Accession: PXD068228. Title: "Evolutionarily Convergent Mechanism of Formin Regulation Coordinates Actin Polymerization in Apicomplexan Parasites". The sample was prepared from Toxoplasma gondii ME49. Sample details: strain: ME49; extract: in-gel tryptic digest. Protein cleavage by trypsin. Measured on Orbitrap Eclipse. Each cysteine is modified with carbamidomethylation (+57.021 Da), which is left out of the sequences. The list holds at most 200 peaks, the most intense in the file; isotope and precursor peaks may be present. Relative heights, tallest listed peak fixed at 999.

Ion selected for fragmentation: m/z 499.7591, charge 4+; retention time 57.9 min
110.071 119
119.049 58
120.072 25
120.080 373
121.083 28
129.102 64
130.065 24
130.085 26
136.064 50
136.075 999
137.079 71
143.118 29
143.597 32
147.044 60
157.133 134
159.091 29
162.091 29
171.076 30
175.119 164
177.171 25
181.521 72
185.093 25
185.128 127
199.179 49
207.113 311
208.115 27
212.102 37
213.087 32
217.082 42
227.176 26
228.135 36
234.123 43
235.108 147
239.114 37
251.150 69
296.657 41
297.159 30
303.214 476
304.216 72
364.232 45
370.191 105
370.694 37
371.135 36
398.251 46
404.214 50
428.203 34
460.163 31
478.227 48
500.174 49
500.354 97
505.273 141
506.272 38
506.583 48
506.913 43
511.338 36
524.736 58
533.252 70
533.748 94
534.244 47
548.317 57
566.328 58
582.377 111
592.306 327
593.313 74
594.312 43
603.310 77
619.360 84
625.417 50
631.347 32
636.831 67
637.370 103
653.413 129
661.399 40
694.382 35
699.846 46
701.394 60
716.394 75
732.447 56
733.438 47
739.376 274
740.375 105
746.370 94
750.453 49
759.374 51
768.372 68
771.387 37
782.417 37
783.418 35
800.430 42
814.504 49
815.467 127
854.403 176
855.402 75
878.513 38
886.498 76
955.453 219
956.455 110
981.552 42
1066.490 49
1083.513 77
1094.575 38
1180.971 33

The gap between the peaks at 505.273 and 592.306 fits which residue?
A gap of 87.033 fits serine (S), residue mass 87.032.

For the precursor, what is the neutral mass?
The value is 1995.007 Da, the product of (m/z − 1.00728) and 4.

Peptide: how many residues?
Its length is 17 residues.

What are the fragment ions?
175.119	y1
303.214	y2
505.273	y4
592.306	y5
296.657	y5(2+)
739.376	y6
370.191	y6(2+)
854.403	y7
955.453	y8
478.227	y8(2+)
1083.513	y9
699.846	y12(2+)
768.372	y13(2+)
235.108	b2
800.430	b7
746.370	b13(2+)
143.597	y2-17(2+)
1066.490	y9-17
533.252	y9-18(2+)
533.748	y9-17(2+)
759.374	y13-18(2+)
782.417	b7-18
207.113	a2
157.133	AI-28 internal
185.128	AI internal
199.179	IL-28 internal
217.082	TD internal
227.176	IL internal
239.114	HT internal
251.150	LH internal
364.232	ILH internal
110.071	imm(H)
120.080	imm(F)
136.075	imm(Y)
121.083	imm(F) M+1
137.079	imm(Y) M+1
208.115	a2 M+1
297.159	y5(2+) M+1
304.216	y2 M+1
370.694	y6(2+) M+1
506.272	y4 M+1
593.313	y5 M+1
594.312	y5 M+2
740.375	y6 M+1
783.418	b7-18 M+1
855.402	y7 M+1
956.455	y8 M+1

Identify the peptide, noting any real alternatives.
YAILHTTIQTDFSSDKR (prob. 99%)

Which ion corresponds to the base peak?
Identity of m/z 136.075: imm(Y) - the immonium ion of tyrosine.